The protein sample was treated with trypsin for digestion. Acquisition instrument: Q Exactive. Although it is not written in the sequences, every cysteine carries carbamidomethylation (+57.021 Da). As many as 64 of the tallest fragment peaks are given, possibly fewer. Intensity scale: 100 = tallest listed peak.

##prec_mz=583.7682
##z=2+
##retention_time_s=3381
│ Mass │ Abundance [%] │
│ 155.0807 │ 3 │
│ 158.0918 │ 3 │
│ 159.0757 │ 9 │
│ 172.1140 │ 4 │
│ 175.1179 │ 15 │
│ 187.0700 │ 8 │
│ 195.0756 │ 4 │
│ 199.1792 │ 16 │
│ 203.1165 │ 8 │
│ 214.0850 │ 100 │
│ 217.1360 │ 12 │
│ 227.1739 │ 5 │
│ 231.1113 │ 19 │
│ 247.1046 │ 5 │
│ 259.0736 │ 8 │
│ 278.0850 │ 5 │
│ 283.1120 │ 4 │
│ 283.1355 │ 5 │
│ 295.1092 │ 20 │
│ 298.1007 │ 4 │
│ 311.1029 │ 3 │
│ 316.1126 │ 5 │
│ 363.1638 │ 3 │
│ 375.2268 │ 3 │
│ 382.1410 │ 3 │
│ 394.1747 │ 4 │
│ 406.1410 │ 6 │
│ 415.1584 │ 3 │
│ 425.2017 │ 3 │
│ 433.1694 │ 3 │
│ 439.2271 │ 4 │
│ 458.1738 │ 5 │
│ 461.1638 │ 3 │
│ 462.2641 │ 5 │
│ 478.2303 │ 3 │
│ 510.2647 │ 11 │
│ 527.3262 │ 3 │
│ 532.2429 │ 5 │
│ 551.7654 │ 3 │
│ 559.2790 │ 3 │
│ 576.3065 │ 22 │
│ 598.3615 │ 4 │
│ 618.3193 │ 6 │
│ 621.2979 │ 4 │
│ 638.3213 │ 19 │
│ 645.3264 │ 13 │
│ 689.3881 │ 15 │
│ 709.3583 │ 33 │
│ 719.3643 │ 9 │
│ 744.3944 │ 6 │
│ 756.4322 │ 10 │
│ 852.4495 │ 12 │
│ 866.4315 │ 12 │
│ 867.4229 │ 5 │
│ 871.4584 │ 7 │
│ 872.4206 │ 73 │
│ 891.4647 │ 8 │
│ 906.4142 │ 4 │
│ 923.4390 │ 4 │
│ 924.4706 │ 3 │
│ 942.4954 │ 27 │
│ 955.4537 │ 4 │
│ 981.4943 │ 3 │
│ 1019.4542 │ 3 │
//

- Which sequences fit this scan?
  FM[Oxidation]YAQATYR
Certainty: 99%

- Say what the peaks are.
  175.1179,y1
439.2271,y3
510.2647,y4
638.3213,y5
709.3583,y6
872.4206,y7
1019.4542,y8
295.1092,b2
458.1738,b3
158.0918,y1-NH3
621.2979,y5-NH3
955.4537,y8-CH4SO
231.1113,b2-CH4SO
394.1747,b3-CH4SO
551.7654,precursor-CH4SO 2+
363.1638,int(YAQ)
382.1410,int(M[Oxidation]YA)